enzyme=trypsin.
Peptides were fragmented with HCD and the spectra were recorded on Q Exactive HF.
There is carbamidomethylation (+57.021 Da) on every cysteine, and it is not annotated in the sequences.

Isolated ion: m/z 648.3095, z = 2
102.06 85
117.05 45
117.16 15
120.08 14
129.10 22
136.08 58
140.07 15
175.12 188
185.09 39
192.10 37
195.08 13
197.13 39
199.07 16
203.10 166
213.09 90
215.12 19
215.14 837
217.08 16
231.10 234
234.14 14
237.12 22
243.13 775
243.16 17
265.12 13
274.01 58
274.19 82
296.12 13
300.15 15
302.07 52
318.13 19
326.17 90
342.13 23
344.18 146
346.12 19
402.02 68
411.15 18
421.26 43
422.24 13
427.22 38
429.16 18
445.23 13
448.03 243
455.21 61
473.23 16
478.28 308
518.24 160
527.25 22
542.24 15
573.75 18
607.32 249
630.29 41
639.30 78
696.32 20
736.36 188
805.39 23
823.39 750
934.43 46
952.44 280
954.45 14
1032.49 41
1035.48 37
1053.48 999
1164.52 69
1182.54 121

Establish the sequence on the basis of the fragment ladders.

The neutral mass calculated from the precursor m/z 648.3095 and charge 2+ is 1294.604 Da.

The y ions, taken from the C-terminus, build up from water plus a proton (19.018):
y1 175.12: +156.10 = R
y2 274.19: +99.07 = V
y3 421.26: +147.07 = F
y4 478.28: +57.02 = G
y5 607.32: +129.04 = E
y6 736.36: +129.04 = E
y7 823.39: +87.03 = S
y8 952.44: +129.05 = E
y9 1053.48: +101.04 = T
y10 1182.54: +129.06 = E
From the last y ion to the whole peptide (MH+): 113.07 = L/I

b series (read from the N-terminus; start 1.007, a proton):
b2 243.13: +242.12 = a gap that fits E + L/I, or K + N (order open)
b3 344.18: +101.05 = T
b4 473.23: +129.05 = E

We match the spectrum to LETESEEGFVR, calculated mass 1294.604 Da. Note that the steps do not separate L from I.

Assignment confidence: confident, 99%
Explained peaks: {"y9": 1053.48, "a2": 215.14, "b2": 243.13, "y7": 823.39, "y4": 478.28, "y8": 952.44, "y5": 607.32, "ET internal": 231.10, "y1": 175.12, "y6": 736.36, "ET-CO internal": 203.10, "y9-H2O(2+)": 518.24, "b3": 344.18, "y10": 1182.54, "b3-H2O": 326.17, "ET-H2O internal": 213.09, "imm E": 102.06, "y2": 274.19, "precursor-H2O(2+)": 639.30, "y10-H2O": 1164.52, "b4-H2O": 455.21, "y8-H2O": 934.43, "y3": 421.26, "y9-H2O": 1035.48, "y7-H2O": 805.39, "y9(2+)": 527.25, "TES internal": 318.13, "ESE internal": 346.12, "b4": 473.23, "ES internal": 217.08, "ES-H2O internal": 199.07, "b5-H2O": 542.24, "imm F": 120.08, "a4": 445.23}